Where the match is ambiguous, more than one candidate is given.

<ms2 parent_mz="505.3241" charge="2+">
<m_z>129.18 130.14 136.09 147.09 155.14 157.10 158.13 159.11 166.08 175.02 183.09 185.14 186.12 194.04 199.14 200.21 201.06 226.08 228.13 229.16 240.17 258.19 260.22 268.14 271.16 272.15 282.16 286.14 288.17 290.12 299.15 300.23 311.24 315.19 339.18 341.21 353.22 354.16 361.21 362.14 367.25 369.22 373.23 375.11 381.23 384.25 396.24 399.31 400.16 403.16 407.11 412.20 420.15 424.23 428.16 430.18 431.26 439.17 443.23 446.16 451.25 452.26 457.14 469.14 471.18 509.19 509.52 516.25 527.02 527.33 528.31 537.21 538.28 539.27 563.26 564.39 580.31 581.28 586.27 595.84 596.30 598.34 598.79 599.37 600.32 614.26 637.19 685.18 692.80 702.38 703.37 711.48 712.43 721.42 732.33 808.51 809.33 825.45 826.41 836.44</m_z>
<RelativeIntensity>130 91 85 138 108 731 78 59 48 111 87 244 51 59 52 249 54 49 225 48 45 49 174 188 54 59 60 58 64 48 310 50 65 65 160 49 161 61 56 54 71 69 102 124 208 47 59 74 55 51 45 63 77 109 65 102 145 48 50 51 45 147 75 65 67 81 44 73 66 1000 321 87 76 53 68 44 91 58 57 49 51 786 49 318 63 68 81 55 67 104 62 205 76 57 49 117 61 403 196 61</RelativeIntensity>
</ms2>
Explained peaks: y1-H2O = 129.18 | y1 = 147.09 | a2 = 157.10 | b2 = 185.14 | y2 = 260.22 | a3 = 271.16 | b3-NH3 = 282.16 | b3 = 299.15 | y3 = 373.23 | a4 = 384.25 | b4 = 412.20 | y4 = 430.18 | y5 = 527.33 | y5 M+1 = 528.31 | b6-NH3 = 563.26 | b6 = 580.31 | y6 = 598.34 | y7 = 711.48 | y7 M+1 = 712.43 | y8-NH3 = 808.51 | y8-NH3 M+1 = 809.33 | y8 = 825.45 | y8 M+1 = 826.41
Possible peptides:
1. ALNIAPGLLK [99%]
Molecular formula: C47H84N12O12
Calculated monoisotopic mass: 1008.6332 Da
Explained intensity: 47%
Cleavages seen: 8 of 9
Protein match: Putative RNA methylase (Tery_0249, Q119T9)
Residues whose order the peaks leave open: A1-L2

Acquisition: The biological material was derived from Trichodesmium erythraeum IMS101. Experimental condition: strain: IMS101. The proteins had been digested by trypsin. MS/MS acquired on Orbitrap Fusion. Fragment m/z values are accurate only to about 0.5.